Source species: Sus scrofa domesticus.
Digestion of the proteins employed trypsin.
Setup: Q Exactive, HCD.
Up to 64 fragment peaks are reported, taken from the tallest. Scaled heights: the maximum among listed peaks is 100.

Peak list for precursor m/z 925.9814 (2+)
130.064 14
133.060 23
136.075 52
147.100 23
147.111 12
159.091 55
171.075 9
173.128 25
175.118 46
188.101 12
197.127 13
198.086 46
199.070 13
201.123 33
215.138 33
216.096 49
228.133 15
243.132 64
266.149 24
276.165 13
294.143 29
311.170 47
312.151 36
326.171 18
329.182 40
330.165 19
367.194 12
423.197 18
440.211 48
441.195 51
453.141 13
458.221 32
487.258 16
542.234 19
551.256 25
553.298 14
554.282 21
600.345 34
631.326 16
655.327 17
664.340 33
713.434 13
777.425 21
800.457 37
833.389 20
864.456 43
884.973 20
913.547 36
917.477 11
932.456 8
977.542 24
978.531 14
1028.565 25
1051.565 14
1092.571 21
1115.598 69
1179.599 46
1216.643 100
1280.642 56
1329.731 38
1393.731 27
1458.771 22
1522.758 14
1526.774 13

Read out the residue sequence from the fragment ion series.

Converting the precursor at m/z 925.9814 (2+) to neutral mass gives 1849.948 Da.

y ladder (C-terminus first), start = water + proton (19.018):
y1 175.118: +156.100 = R
y2 276.165: +101.047 = T
y3 423.197: +147.032 = M(+15.99)
y4 551.256: +128.059 = Q
y5 664.340: +113.084 = L/I
y6 777.425: +113.085 = L/I
y7 864.456: +87.031 = S
y8 977.542: +113.086 = L/I
y9 1092.571: +115.029 = D
y10 1179.599: +87.028 = S
y11 1280.642: +101.043 = T
y12 1393.731: +113.089 = L/I
y13 1522.758: +129.027 = E
The gap from the last y ion to the whole peptide (MH+) is 328.20, which corresponds to a gap of unknown composition

b ladder (N-terminus first), start = proton (1.007):
b2 216.096: +215.089 = a gap that may be N + T, or Q + S (this step gives no order)
b3 329.182: +113.086 = L/I
b4 458.221: +129.039 = E

The steps fix <gap 215.089>LELTSDLSLLQM(+15.99)TR, where a mass stands for residues that they leave open. Mass does not tell L from I, so L stands for either.

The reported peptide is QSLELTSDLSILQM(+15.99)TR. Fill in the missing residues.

- QS: calculated 215.091, observed 215.089
Calculated mass 1849.946 Da; observed 1849.948 Da.

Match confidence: very strong
Assignments: 175.12: y1, 276.17: y2, 423.20: y3, 551.26: y4, 664.34: y5, 777.43: y6, 864.46: y7, 977.54: y8, 1092.57: y9, 1179.60: y10, 1280.64: y11, 1393.73: y12, 1522.76: y13, 216.10: b2, 329.18: b3, 458.22: b4, 487.26: y4-CH4SO, 600.35: y5-CH4SO, 800.46: y7-CH4SO, 913.55: y8-CH4SO, 1028.57: y9-CH4SO, 1115.60: y10-CH4SO, 1216.64: y11-CH4SO, 1329.73: y12-CH4SO, 1458.77: y13-CH4SO, 198.09: b2-H2O, 199.07: b2-NH3, 311.17: b3-H2O, 312.15: b3-NH3, 440.21: b4-H2O, 441.20: b4-NH3, 553.30: b5-H2O, 554.28: b5-NH3, 655.33: b6-NH3, 188.10: a2, 173.13: internal-SL-CO, 197.13: internal-LT-H2O, 201.12: internal-SL, 215.14: internal-LT, 243.13: internal-LE, 330.17: internal-SLE